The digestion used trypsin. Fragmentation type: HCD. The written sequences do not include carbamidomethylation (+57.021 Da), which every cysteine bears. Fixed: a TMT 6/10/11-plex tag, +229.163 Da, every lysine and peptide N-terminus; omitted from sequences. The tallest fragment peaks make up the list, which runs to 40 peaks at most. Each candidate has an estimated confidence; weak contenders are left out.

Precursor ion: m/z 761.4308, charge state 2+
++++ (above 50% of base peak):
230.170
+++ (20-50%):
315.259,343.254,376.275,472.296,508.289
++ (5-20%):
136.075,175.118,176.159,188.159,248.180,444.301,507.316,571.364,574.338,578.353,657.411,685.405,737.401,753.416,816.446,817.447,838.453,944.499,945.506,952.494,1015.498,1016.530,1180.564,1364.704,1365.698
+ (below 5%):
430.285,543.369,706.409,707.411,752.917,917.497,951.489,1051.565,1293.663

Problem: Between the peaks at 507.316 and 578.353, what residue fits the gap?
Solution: The two peaks differ by 71.037; this matches alanine (A), residue mass 71.037.

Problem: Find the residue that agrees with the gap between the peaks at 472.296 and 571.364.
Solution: Spacing 99.068 -> valine (V), residue mass 99.068.

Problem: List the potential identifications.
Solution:
1. LEVNMQAMK, 0.99

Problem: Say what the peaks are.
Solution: 230.170 whole tag; 315.259 a1; 343.254 b1; 376.275 y1; 444.301 a2; 472.296 b2; 507.316 y2; 543.369 a3; 571.364 b3; 578.353 y3; 657.411 a4; 685.405 b4; 706.409 y4; 752.917 p-NH3++; 753.416 p-NH3++ isotope; 816.446 b5; 817.447 b5 isotope; 944.499 b6; 951.489 y6
Apparently also in the isolation window: LSSGYYDFSVR/2 at m/z 761.89, with 175.118 y1; 430.285 b2; 508.289 y4; 574.338 b4; 737.401 b5; 1015.498 b7